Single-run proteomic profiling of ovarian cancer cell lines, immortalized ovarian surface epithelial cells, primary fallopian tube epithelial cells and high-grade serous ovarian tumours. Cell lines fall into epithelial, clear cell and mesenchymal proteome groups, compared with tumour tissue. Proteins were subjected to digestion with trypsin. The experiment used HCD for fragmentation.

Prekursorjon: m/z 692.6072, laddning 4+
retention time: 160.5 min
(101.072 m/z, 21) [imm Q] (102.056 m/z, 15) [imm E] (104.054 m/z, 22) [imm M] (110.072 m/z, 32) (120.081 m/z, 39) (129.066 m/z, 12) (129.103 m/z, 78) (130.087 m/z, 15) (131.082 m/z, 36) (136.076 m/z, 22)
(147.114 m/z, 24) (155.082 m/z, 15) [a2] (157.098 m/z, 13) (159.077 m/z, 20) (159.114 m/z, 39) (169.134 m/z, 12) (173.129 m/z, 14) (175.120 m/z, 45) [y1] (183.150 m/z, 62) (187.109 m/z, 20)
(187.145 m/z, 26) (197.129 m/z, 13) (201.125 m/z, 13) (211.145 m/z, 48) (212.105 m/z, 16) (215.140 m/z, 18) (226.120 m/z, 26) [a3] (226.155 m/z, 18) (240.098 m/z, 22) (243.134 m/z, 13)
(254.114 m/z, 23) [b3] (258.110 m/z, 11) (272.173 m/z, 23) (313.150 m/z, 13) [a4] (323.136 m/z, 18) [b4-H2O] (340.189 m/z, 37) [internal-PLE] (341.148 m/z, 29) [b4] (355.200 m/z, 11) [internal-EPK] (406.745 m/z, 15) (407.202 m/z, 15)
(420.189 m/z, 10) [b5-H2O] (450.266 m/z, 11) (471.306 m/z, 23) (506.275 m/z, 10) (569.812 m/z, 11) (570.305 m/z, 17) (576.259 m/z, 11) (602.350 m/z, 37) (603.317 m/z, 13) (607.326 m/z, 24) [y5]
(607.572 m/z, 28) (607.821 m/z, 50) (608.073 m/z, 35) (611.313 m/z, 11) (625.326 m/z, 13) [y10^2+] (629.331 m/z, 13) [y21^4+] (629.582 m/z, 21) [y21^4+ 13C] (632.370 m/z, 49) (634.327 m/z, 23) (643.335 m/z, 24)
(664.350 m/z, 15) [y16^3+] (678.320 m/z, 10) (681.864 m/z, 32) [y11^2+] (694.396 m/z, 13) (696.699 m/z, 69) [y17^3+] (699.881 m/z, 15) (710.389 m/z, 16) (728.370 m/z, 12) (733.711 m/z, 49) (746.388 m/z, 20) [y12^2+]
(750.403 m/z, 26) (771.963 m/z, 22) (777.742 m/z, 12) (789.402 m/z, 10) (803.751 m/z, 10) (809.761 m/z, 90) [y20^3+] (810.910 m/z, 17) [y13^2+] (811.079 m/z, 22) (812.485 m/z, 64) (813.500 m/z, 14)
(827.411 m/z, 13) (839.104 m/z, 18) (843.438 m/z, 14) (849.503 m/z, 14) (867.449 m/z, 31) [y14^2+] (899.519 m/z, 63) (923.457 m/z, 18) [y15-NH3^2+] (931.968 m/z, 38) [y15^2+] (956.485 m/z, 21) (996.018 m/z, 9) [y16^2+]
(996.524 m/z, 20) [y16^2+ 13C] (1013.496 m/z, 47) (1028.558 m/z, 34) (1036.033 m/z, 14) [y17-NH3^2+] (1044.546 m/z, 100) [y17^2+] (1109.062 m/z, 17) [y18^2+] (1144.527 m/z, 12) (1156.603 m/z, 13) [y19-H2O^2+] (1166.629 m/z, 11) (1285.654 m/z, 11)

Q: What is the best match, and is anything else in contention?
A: [Gln->pyro-Glu]-QAASPLEPKELEELRDKNESLTMR
Confidence in the match: almost certain
Other possibilities: none